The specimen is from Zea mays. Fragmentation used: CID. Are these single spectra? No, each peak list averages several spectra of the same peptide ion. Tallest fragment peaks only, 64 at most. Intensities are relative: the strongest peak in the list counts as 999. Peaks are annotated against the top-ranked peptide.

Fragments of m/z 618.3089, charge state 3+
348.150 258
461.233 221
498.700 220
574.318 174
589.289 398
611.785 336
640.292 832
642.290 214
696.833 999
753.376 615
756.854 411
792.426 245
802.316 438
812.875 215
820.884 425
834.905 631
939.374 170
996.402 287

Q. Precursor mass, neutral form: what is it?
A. Computed: 1851.905 Da. Method: (m/z − 1.00728) × 3.

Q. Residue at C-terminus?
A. Residue: arginine (R).

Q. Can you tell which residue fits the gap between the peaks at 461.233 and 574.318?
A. The spacing of 113.085 matches leucine or isoleucine (L/I), whose residue mass is 113.084.

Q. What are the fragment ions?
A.
mz,ion
642.290,y(6)
802.316,y(7)
939.374,y(8)
996.402,y(9)
498.700,y(9)²⁺
611.785,y(11)²⁺
640.292,y(12)²⁺
696.833,y(13)²⁺
753.376,y(14)²⁺
834.905,y(15)²⁺
589.289,y(16)³⁺
348.150,b(3)
461.233,b(4)
574.318,b(5)

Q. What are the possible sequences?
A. SPYLLGLIGHC[Carbamidomethyl]SEGGHR
Probability correct: 0.99